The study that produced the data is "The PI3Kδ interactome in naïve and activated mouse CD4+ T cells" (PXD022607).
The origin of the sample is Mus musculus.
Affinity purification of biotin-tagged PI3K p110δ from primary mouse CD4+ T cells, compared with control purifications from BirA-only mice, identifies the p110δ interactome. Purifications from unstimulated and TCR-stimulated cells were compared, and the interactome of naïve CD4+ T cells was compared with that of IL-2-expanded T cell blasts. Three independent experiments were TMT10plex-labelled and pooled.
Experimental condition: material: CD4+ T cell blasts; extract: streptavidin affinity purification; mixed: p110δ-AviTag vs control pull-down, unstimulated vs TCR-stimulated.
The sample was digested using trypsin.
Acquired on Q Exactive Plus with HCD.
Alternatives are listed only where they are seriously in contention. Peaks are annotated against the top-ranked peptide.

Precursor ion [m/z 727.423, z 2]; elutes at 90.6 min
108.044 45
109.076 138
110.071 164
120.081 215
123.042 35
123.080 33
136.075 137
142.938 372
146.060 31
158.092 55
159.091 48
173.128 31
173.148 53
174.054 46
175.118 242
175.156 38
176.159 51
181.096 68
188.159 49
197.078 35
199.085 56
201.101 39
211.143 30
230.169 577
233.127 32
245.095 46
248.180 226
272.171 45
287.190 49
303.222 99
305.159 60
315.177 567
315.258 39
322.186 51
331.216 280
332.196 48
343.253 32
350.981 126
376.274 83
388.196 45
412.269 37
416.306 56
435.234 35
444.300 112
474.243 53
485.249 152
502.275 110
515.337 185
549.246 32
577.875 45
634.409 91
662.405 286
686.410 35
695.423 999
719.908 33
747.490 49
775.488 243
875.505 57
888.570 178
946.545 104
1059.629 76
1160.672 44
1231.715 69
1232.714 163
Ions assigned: y1 +R at 175.118; y2 +F at 322.186; b1 +(tmt)-T at 331.216; b2 +I at 444.300; b3 +A at 515.337; b4 +F at 662.405; b5 +L at 775.488; b6 +L at 888.570; y1-NH3 at 158.092; y2-NH3 at 305.159; y4-CH4SO at 502.275; y4-NH3 at 549.246; y7-CH4SO at 875.505; y8-CH4SO at 946.545; y9-CH4SO at 1059.629; a1 at 303.222; a2 at 416.306; a4 at 634.409; a5 at 747.490; p-CH4SO(2+) at 695.423; internal IAF at 332.196; imm F at 120.081; whole tag at 230.169
ID: (tmt)-TIAFLLPM(ox)FR (prob. 0.99)
Monoisotopic mass: 1452.8366 Da | Protein match: Probable ATP-dependent RNA helicase DDX46 (Ddx46, Q569Z5) | Measured neutral mass: 1452.831 Da